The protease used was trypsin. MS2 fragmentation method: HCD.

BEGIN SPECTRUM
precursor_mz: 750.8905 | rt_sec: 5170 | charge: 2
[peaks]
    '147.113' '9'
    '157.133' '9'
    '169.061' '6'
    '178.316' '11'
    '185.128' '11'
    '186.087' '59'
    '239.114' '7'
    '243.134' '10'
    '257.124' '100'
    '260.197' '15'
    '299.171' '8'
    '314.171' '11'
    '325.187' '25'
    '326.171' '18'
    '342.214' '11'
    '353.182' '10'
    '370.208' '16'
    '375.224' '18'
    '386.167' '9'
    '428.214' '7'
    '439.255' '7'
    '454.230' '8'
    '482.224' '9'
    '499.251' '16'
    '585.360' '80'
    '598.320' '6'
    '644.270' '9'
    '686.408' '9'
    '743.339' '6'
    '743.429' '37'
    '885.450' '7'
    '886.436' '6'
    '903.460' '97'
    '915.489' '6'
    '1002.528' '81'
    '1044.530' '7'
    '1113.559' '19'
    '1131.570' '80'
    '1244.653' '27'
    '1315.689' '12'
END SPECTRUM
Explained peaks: 147.113 [y(1) +K] | 260.197 [y(2) +L] | 375.224 [y(3) +D] | 585.360 [y(5) +PI] | 686.408 [y(6) +T] | 743.429 [y(7) +G] | 903.460 [y(8) +C[Carbamidomethyl]] | 1002.528 [y(9) +V] | 1131.570 [y(10) +E] | 1244.653 [y(11) +L] | 1315.689 [y(12) +A] | 186.087 [b(2) +AN] | 257.124 [b(3) +A] | 370.208 [b(4) +L] | 499.251 [b(5) +E] | 598.320 [b(6) +V] | 885.450 [y(8)-18] | 886.436 [y(8)-17] | 1113.559 [y(10)-18] | 169.061 [b(2)-17] | 239.114 [b(3)-18] | 353.182 [b(4)-17] | 482.224 [b(5)-17] | 342.214 [a(4)] | 157.133 [AL-28 internal] | 185.128 [AL internal] | 243.134 [LE internal] | 299.171 [NAL internal] | 314.171 [ALE internal] | 326.171 [PID internal] | 428.214 [NALE internal] | 439.255 [PIDL internal]
Rank 1: ANALEVC[Carbamidomethyl]GTPIDLK - 99%
Chemical formula: C64H109N17O22S; Calculated monoisotopic mass: 1499.7654 Da; Mass error: +0.7 ppm; Bond coverage: 11 of 13; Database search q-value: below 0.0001; Measured neutral mass: 1499.766 Da; Order not shown by the fragments: A1-N2, P10-I11